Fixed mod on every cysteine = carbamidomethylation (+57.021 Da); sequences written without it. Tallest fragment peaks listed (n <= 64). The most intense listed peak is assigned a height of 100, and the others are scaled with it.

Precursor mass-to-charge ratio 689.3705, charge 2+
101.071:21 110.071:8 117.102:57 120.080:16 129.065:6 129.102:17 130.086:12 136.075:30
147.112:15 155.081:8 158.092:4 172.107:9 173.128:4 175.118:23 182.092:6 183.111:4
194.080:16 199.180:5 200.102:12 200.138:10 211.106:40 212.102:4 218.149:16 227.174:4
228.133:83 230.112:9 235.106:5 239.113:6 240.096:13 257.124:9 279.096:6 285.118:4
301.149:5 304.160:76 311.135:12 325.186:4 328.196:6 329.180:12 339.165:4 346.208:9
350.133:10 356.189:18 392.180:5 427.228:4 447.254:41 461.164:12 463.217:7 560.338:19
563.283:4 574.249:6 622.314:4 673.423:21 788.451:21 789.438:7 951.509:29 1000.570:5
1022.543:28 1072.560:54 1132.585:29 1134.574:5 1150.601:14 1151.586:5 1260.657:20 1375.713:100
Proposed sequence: VQQAYDLLTQAK
Match confidence: 0.99
Competing matches: none in contention
PTMs: none
Molecular formula: C61H100N16O20
Calculated monoisotopic mass: 1376.7300 Da
Precursor mass error: -2.6 ppm
Explained intensity: 57%
Bonds covered: 10 of 11
Residues whose order the peaks leave open: V1-Q2
Interpreted peaks: 101.071 [Q immonium]; 129.102 [y_1-18]; 130.086 [y_1-17]; 136.075 [Y immonium]; 147.112 [y_1]; 172.107 [int(QA-28)]; 199.180 [int(LL-28)]; 200.102 [int(QA)]; 200.138 [a_2]; 211.106 [b_2-17]; 212.102 [int(TQ-18)]; 218.149 [y_2]; 227.174 [int(LL)]; 228.133 [b_2]; 230.112 [int(TQ)]; 235.106 [int(AY)]; 257.124 [int(QQ)]; 279.096 [int(YD)]; 301.149 [int(TQA)]; 328.196 [a_3]; 329.180 [y_3-17]; 339.165 [b_3-17]; 346.208 [y_3]; 350.133 [int(AYD)]; 356.189 [b_3]; 392.180 [int(YDL)]; 427.228 [b_4]; 447.254 [y_4]; 463.217 [int(AYDL)]; 560.338 [y_5]; 673.423 [y_6]; 788.451 [y_7]; 951.509 [y_8]; 1022.543 [y_9]; 1132.585 [y_10-18]; 1150.601 [y_10]; 1260.657 [y_11-18]

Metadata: The proteins had been digested by trypsin. Data acquired on Q Exactive. The software merged each recognised isotope cluster into one peak at charge 1.